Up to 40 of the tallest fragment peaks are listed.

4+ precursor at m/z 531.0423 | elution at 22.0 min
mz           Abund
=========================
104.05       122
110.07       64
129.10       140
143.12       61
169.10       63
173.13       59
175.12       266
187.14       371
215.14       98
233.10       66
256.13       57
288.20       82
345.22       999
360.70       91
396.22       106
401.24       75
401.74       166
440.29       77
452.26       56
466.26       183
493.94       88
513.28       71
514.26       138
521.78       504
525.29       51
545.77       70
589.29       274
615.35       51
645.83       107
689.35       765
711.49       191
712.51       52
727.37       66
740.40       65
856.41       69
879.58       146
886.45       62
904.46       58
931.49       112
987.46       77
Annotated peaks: 711.49 is y6; 879.58 is y8; 440.29 is y8^2; 987.46 is b9; 129.10 is y1-H2O; 233.10 is a2; 104.05 is imm(M)
Assignment: MEGIRAEEAPASPAPVRLVK [0.60]
Precursor neutral mass: 2120.140 Da

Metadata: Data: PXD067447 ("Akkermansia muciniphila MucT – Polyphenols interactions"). The sample was prepared from Akkermansia muciniphila ATCC BAA-835. The sample: strain: MucT (ATCC BAA-835); material: cells; medium: basal medium; treatment: vehicle control; time: 21 h. The sample was digested using trypsin. How were the spectra acquired? On Orbitrap Exploris 480, using HCD.